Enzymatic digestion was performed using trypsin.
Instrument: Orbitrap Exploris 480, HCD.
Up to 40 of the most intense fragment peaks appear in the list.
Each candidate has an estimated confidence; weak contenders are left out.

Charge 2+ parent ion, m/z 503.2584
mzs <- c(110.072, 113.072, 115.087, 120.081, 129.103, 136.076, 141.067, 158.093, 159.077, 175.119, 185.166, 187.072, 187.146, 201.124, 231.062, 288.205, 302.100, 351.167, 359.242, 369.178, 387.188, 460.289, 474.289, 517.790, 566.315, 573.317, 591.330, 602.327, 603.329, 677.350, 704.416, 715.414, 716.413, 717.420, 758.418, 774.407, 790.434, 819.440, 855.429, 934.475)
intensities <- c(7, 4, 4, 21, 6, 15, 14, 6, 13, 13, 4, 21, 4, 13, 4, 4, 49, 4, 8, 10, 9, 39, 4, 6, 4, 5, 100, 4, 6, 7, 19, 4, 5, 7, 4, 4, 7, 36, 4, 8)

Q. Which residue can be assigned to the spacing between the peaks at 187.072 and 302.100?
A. The gap equals 115.028 and corresponds to aspartate (D), which has a residue mass of 115.027.

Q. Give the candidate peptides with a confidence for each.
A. ADDIMTALR - 99%

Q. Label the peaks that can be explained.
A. 591.33 = y5 | 302.10 = b3 | 460.29 = y4 | 819.44 = y7 | 187.07 = b2 | 704.42 = y6 | 175.12 = y1 | 159.08 = a2 | 934.48 = y8 | 359.24 = y3 | 158.09 = y1-NH3 | 573.32 = y5-H2O | 288.21 = y2 | 231.06 = int. DD

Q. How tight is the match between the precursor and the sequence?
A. By calculation the m/z is 503.2553, which means an error of +6.1 ppm.